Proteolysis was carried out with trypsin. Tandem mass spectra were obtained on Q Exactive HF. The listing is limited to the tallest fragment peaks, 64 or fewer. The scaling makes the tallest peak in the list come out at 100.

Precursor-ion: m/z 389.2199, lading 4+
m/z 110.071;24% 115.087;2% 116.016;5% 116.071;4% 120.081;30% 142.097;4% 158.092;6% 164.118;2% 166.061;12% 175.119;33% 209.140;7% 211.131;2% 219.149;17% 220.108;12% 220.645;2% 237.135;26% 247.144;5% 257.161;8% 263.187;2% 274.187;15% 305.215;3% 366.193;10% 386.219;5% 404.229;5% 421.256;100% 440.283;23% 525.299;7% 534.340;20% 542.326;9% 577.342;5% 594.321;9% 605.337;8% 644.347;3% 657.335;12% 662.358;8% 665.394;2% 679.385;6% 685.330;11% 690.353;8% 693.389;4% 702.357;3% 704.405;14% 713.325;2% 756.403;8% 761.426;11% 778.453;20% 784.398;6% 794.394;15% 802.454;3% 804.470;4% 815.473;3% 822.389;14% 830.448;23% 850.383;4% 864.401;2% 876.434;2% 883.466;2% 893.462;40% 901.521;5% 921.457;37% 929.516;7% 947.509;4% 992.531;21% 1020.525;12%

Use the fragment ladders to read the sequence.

Taking the precursor at m/z 389.2199 with its charge of 4+, we get a neutral mass of 1552.850 Da.

The y ladder begins at 19.018 (water plus a proton) and is read from the C-terminus:
y1 175.119: +156.101 = R
y2 274.187: +99.068 = V
y3 421.256: +147.069 = F
y4 534.340: +113.084 = L/I
From the last y ion up to MH+: 1019.52 = a stretch that the mass alone does not identify

For the b series, read from the N-terminus and start from a proton (1.007):
b(n) 704.405: +703.398 = a stretch that the mass alone does not identify
b(n) 761.426: +57.021 = G
b(n) 921.457: +160.031 = C(+57.02)
b(n) 1020.525: +99.068 = V

Together the steps give <703.398>GC(cam)VLFVR, with each open stretch written as its mass. Mass does not tell L from I, so L stands for either.

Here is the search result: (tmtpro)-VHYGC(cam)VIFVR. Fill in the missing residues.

703.398: (tmtpro)-VHY, 703.398 by calculation
Total: 1552.851 Da calculated, 1552.850 Da from the precursor.

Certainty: 0.99
Fragment matches: 175.12: y1, 274.19: y2, 421.26: y3, 211.13: y3++, 534.34: y4, 704.41: b3, 761.43: b4, 921.46: b5, 1020.53: b6, 158.09: y1-NH3, 257.16: y2-NH3, 404.23: y3-NH3, 893.46: a5, 992.53: a6, 219.15: FV-CO internal, 247.14: FV internal, 110.07: imm(H), 120.08: imm(F), 305.22: tag ion